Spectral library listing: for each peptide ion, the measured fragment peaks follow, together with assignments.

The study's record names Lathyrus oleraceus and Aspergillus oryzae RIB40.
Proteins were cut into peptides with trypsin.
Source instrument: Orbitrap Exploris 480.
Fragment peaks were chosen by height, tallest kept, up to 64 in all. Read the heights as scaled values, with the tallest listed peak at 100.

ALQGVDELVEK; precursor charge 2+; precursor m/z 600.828
120.081 12
127.087 19
129.067 10
129.102 11 y1-H2O
136.076 61
146.060 23
147.113 19 y1
157.134 100 a2
166.054 10
175.072 11
175.815 9
182.082 27
185.129 38 b2
213.123 58
219.149 24
233.093 27
240.136 11
245.128 48
246.132 61
266.170 10
269.114 20
276.156 22 y2
321.990 9
333.162 15
358.156 12
375.222 12 y3
441.211 9
469.209 10
488.310 13 y4
494.174 9
499.761 33 y9-H2O++
500.261 43 y9-NH3++
512.194 18
530.200 23
617.338 11 y5
625.284 9
732.390 31 y6
831.454 12 y7
888.468 84 y8
999.516 41 y9-NH3
1000.502 19
1016.541 16 y9
1017.525 14
1118.517 14
1119.540 16
Conf.: high, 99%

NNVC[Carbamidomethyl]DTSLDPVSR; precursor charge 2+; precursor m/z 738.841
134.615 9
170.982 9
184.072 15
212.068 18 b2-NH3
229.093 94 b2
306.467 11
311.135 15 b3-NH3
328.161 46 b3
458.272 94 y4
573.304 19 y5
686.387 21 y6
773.420 32 y7
874.476 29 y8
989.490 50 y9
1149.517 100 y10
1248.597 26 y11
1249.572 12
Conf.: high, 99%

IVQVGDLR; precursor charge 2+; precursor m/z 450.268
120.082 2
129.102 4
136.075 2
140.071 2
146.061 2
147.114 1
158.092 3 y1-NH3
166.087 1
175.119 11 y1
182.082 2
182.130 2
183.113 12
183.129 1
185.165 83 a2
200.139 7 int(VQ-CO)
201.124 2
206.081 1
210.124 2
211.108 6
213.123 10
213.160 25 b2
223.109 1
228.134 12 int(VQ)
245.096 3
271.177 3 y2-NH3
288.203 82 y2
326.676 2
335.188 26 y6-H2O++
337.154 1
341.219 16 b3
344.194 2 y6++
382.173 4
383.158 3
385.215 3 y3-H2O
393.727 2 y7++
434.839 1
443.229 3 y4-NH3
460.169 2
460.251 36 y4
542.299 2 y5-NH3
555.214 3
559.321 47 y5
559.430 3
669.369 14 y6-H2O
670.355 25 y6-NH3
687.380 100 y6
751.419 2
786.448 24 y7
865.953 1
Conf.: high, 99%